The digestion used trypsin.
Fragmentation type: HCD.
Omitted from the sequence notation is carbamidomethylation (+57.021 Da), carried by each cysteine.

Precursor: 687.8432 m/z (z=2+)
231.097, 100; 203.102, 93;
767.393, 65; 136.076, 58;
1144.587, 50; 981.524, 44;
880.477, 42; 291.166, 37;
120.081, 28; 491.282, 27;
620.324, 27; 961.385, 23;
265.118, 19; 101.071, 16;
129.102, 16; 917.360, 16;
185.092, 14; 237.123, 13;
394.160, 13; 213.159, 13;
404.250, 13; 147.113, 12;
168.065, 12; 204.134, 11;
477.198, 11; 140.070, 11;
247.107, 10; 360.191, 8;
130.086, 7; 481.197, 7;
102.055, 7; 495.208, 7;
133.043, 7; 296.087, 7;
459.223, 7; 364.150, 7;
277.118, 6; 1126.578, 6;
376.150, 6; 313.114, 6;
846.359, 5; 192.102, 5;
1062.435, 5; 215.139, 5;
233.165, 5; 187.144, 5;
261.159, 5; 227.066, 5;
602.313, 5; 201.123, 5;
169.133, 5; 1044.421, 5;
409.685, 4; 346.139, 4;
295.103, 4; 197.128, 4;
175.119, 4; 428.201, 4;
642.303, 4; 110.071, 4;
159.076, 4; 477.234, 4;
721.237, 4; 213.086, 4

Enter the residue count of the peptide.
12 amino acid residues.

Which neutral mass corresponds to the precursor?
1373.672 Da, from (m/z − 1.00728) × 2.

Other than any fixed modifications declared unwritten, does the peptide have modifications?
None.

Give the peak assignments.
231.097 [b2], 203.102 [a2], 767.393 [y7], 136.076 [Y immonium], 1144.587 [y10], 981.524 [y9], 880.477 [y8], 291.166 [y3], 120.081 [F immonium], 491.282 [y5], 620.324 [y6], 265.118 [int YT], 129.102 [y1-H2O], 237.123 [int YT-CO], 394.160 [b3], 404.250 [y4], 147.113 [y1], 204.134 [y2], 477.198 [b4-H2O], 247.107 [int YT-H2O], 130.086 [y1-NH3], 102.055 [E immonium], 495.208 [b4], 364.150 [int FES], 277.118 [int FE], 1126.578 [y10-H2O], 376.150 [b3-H2O], 215.139 [int TL], 233.165 [int LF-CO], 187.144 [int TL-CO], 261.159 [int LF], 602.313 [y6-H2O], 201.123 [int SI], 346.139 [int FES-H2O], 197.128 [int TL-H2O], 477.234 [int LFES], 213.086 [b2-H2O]

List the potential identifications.
TEYTLFESISGK, very high

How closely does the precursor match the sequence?
Calculated m/z 687.8430 implies an error of +0.3 ppm.

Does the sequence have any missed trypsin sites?
None.